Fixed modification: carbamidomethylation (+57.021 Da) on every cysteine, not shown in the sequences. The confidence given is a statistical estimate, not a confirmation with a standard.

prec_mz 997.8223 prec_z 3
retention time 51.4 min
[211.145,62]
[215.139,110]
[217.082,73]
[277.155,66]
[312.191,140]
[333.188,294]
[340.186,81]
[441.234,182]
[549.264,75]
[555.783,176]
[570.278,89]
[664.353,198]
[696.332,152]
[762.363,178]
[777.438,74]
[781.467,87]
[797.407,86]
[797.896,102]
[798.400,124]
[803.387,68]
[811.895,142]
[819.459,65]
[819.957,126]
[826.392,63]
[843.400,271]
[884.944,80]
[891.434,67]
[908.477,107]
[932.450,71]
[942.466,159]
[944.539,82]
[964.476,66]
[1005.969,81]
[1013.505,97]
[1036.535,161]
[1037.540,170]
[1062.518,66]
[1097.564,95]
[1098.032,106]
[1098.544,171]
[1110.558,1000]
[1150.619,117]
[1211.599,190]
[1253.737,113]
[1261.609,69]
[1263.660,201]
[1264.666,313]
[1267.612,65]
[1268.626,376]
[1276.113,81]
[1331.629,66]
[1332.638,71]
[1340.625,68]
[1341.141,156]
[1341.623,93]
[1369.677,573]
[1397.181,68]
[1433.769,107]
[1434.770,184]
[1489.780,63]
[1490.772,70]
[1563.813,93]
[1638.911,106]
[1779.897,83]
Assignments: y3 +GTR at 333.188; y5 +TD at 549.264; y6 +F at 696.332; y7 +F at 843.400; y8 +V at 942.466; y9 +A at 1013.505; y10 +P at 1110.558; y10++ at 555.783; y11 +T at 1211.599; y12 +G at 1268.626; y13 +T at 1369.677; y19++ at 1005.969; y20++ +L at 1062.518; y21++ +A at 1098.032; y24++ +ENL at 1276.113; y26++ +LE at 1397.181; b3 +TPL at 312.191; b4 +E at 441.234; b5 +E at 570.278; b7 +NL at 797.407; b14++ at 762.363; b15++ +V at 811.895; y24-NH3++ at 1267.612; y25-H2O++ at 1331.629; b15-NH3++ at 803.387; b18-H2O++ at 932.450; internal-PL at 211.145; internal-TD at 217.082; internal-PLE at 340.186
Possible sequences:
1. TPLEENLALGHSM[Oxidation]NVTGTPAVFFTDGTR | near certain
Modified residues: oxidation on M13 | Cleavages seen: 18 of 27 | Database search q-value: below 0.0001 | Measured neutral mass: 2990.445 Da
Further peaks fit a co-eluting peptide: TLSEEGINIQMISTSEIK [z=2] - b2 at 215.139; y6 at 664.353; y7 at 777.438; y8 at 908.477; y9 at 1036.535; y11 at 1263.660; y13 at 1433.769

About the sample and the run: The origin of the sample is Cupriavidus necator H16. The peptides come from proteins digested with trypsin. Instrument: Q Exactive HF (fragmentation by HCD).